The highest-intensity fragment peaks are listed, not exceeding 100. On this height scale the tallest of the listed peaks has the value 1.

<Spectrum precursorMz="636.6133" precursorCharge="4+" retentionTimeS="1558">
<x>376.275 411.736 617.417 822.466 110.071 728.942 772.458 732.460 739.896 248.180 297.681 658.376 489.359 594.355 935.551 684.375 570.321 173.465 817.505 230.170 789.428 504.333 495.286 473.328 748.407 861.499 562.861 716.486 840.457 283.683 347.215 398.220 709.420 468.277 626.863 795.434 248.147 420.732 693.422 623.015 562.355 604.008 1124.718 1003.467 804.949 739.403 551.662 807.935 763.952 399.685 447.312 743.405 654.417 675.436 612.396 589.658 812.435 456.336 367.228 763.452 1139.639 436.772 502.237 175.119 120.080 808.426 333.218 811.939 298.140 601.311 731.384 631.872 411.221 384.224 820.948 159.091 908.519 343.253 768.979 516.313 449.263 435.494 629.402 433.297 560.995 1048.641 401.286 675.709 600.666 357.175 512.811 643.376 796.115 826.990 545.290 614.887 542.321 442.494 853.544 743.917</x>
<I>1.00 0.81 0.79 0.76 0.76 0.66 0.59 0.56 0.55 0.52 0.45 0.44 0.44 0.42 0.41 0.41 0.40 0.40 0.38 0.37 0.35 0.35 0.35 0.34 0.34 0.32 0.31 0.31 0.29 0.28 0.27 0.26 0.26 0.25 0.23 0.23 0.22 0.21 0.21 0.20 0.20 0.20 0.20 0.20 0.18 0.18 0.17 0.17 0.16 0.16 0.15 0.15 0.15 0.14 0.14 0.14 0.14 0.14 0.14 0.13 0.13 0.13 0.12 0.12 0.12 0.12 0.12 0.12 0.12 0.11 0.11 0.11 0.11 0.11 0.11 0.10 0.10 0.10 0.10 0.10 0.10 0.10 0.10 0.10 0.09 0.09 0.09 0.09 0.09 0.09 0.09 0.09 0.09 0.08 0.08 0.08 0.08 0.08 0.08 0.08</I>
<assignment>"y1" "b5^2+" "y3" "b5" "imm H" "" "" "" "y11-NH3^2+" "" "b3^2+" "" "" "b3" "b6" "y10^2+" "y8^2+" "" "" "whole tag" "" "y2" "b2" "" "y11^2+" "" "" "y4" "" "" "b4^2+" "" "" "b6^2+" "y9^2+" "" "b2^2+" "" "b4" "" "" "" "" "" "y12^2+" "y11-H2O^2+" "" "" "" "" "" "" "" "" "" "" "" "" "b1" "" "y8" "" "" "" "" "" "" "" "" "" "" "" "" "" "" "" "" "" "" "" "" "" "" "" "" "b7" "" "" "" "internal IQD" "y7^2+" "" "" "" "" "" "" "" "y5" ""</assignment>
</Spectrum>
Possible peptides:
* (+229.16)-HQVVELIQDLN(+0.98)GNHVIQK(+229.16) | highly likely, 95%
Modified residues: a TMT 6/10/11-plex tag on the N-terminus, deamidation on N11 and a TMT 6/10/11-plex tag on K18 | Chemical formula: C107[13C]8H189N29[15N]2O33 | Monoisotopic mass: 2542.4273 Da | Precursor mass error: -1.3 ppm | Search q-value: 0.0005 | From protein: Pumilio domain-containing protein (CTHT_0002090, G0RZ87) | Taxon: Chaetomium thermophilum | Observed mass: 2542.424 Da

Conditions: Sample organism: Thermochaetoides thermophila. The sample: strain: CGMCC 3.17990; material: mycelium; medium: CCM medium; time: 3 days growth; temperature: 30, 50 and 55 °C mixed in one TMT set; fraction: 5. The proteins underwent trypsin digestion. Fragmentation by HCD; spectra measured on Q Exactive Plus.